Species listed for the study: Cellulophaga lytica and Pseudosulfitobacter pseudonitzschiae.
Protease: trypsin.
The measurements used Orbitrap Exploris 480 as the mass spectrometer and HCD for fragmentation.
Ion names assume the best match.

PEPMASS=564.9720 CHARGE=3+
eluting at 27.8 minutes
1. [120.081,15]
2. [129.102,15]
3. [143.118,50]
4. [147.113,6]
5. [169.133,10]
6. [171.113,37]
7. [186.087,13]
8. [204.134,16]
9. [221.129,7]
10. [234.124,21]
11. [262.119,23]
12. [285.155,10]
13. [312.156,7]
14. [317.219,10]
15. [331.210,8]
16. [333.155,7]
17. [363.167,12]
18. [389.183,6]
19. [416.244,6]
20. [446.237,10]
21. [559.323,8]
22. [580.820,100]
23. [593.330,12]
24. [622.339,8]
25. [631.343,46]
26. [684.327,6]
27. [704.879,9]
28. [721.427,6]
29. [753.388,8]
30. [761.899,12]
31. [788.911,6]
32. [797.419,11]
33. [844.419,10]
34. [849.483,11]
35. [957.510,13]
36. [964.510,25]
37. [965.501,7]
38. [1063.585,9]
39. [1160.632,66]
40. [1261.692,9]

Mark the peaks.
120.081 F immonium; 129.102 y1-H2O; 143.118 a2; 147.113 y1; 171.113 b2; 186.087 internal AN; 204.134 y2; 234.124 internal NF-CO; 262.119 internal NF; 285.155 b3; 312.156 internal PVD; 317.219 y3; 333.155 internal ANF; 363.167 internal NFT; 416.244 y7-H2O++; 580.820 y10++; 593.330 y5; 622.339 y11-H2O++; 631.343 y11++; 704.879 y12++; 721.427 y6; 753.388 y13-NH3++; 761.899 y13++; 788.911 y14-NH3++; 797.419 y14++; 844.419 b8; 849.483 y7; 964.510 y8; 1063.585 y9; 1160.632 y10; 1261.692 y11

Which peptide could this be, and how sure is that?
VANFTPVDQKFEIGK (prob. 0.99)

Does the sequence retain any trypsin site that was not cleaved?
1, C-terminal to K10.

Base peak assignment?
m/z 580.820 is y10++: the last 10 residues (PVDQKFEIGK), charge 2+.